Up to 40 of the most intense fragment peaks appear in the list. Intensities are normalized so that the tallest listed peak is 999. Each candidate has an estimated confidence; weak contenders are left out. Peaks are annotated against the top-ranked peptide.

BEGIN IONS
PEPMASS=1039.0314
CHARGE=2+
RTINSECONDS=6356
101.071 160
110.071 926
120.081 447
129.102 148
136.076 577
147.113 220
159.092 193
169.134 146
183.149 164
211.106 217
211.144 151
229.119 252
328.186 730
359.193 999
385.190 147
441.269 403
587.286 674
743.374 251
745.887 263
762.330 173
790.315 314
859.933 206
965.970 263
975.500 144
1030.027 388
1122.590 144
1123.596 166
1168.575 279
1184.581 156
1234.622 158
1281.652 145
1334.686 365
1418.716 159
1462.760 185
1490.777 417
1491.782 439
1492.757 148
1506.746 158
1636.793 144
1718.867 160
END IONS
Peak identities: 147.11 y1 +K, 359.19 y3 +PD, 587.29 y5 +PM, 743.37 y7 +GV, 1168.58 y11, 1281.65 y12 +L, 1418.72 y13 +H, 1636.79 y15 +MS, 229.12 b2 +(+42.01)-SV, 328.19 b3 +V, 441.27 b4 +L, 1122.59 b10, 1334.69 b12 +PD, 1490.78 b14 +GV, 745.89 b14^2, 1718.87 b16 +PM, 859.93 b16^2, 965.97 b18^2 +PD, 129.10 y1-18, 211.11 b2-18, 1030.03 p-18^2, 385.19 int GVPM, 110.07 immonium H, 1123.60 b10 isotope, 1491.78 b14 isotope
Ranked matches:
- (+42.01)-SVVLMSHLGRPDGVPMPDK - firm
PTMs: acetylation on the N-terminus
Formula: C90H149N25O27S2
Theoretical neutral mass: 2076.0496 Da
Error: -0.7 ppm
Explained intensity: 72%
Order not shown by the fragments: S1-V2, M5-S6, G9-R10, P11-D12, G13-V14, P15-M16, P17-D18

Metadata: This sample is of Homo sapiens origin. Experimental condition: material: cultured cells; method: SILAC triplex (light, medium, heavy), Q Exactive HCD DDA; mixed cell types: embryonic stem cells, embryonic stem cell-derived MSC, bone marrow-derived MSC; extract: cytosolic protein fraction; fraction: 7. Proteolysis was carried out with trypsin. MS2 fragmentation method: HCD.